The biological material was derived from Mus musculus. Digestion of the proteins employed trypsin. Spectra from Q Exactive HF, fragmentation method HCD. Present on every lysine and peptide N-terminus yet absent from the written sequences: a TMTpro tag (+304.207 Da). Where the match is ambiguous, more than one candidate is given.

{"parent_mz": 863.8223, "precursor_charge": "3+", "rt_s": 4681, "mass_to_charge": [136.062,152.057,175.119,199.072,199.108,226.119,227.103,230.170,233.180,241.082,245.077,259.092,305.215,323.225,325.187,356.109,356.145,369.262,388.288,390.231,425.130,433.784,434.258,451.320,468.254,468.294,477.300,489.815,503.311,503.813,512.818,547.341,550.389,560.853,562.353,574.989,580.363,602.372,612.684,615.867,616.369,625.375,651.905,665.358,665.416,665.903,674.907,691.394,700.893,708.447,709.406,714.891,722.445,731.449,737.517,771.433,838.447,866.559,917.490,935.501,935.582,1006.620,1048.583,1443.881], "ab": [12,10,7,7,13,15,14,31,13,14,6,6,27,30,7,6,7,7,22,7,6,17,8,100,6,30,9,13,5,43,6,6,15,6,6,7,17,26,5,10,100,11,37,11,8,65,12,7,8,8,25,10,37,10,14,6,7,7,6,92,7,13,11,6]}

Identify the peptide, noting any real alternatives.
{"KES[Phospho]APQVLLPEEEK": 0.99}

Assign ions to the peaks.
[(451.320, "y1"), (580.363, "y2"), (709.406, "y3"), (838.447, "y4"), (935.501, "y5"), (468.254, "y5^2"), (1048.583, "y6"), (737.517, "b1"), (369.262, "b1^2"), (866.559, "b2"), (433.784, "b2^2"), (665.358, "b6^2"), (714.891, "b7^2"), (771.433, "b8^2"), (562.353, "y2-18"), (691.394, "y3-18"), (917.490, "y5-18"), (935.582, "b3-98"), (468.294, "b3-98^2"), (1006.620, "b4-98"), (503.813, "b4-98^2"), (616.369, "b6-98^2"), (665.903, "b7-98^2"), (1443.881, "b8-98"), (722.445, "b8-98^2"), (199.108, "PE-28 internal"), (226.119, "PQ internal"), (227.103, "PE internal"), (241.082, "EE-18 internal"), (259.092, "EE internal"), (325.187, "PQV internal"), (356.145, "PEE internal"), (305.215, "tag ion")]

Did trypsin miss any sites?
Yes: after K1 (1 in all).

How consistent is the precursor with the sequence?
+6.4 ppm, based on a calculated m/z of 863.8168.